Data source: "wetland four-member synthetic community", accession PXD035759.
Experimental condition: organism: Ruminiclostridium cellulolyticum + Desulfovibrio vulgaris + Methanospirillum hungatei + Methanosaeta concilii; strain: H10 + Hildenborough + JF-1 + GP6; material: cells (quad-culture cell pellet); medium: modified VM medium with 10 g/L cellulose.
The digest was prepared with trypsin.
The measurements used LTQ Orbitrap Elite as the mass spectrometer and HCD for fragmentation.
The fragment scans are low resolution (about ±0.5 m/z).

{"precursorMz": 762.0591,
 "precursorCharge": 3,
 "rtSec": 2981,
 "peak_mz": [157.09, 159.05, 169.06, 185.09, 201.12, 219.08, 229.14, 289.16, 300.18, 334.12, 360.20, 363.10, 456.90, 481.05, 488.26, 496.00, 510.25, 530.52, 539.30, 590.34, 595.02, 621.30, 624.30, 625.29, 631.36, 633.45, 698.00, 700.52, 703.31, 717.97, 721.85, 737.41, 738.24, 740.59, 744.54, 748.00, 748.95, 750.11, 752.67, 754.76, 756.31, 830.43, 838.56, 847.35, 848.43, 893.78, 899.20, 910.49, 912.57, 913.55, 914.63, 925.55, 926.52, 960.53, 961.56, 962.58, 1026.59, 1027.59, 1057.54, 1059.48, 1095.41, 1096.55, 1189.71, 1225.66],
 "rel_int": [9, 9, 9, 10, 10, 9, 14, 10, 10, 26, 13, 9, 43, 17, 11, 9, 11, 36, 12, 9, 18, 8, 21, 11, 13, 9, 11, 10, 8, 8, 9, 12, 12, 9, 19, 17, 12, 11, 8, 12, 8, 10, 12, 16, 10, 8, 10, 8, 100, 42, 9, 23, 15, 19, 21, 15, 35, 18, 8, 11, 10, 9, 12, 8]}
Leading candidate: LVM[+15.9949]EDENIVEAIPAIGYVHR
How sure: probable, 90%
Other possibilities: none close
PTMs: oxidation on M3
Molecular formula: C101H162N26O32S
Precursor error: -0.6 ppm
Cleavages seen: 8 of 19
Protein: NADH-ubiquinone oxidoreductase chain 49kDa (Ccel_3367, B8I1M1)
Protein positions: 23-42
Species: Ruminiclostridium cellulolyticum
Order taken from the database: L1-M3, E4-N7, A11-I12, P13-A14, G16-R20
Peak identities:
m/z 360.20: b3
m/z 456.90: y8 2+
m/z 530.52: b9 2+
m/z 595.02: b10 2+
m/z 621.30: b11-H2O 2+
m/z 631.36: y5
m/z 744.54: y6
m/z 756.31: p-H2O 3+
m/z 847.35: b7
m/z 848.43: b7 iso1
m/z 912.57: y8
m/z 913.55: y8 iso1
m/z 960.53: b8
m/z 1059.48: b9
m/z 1225.66: y11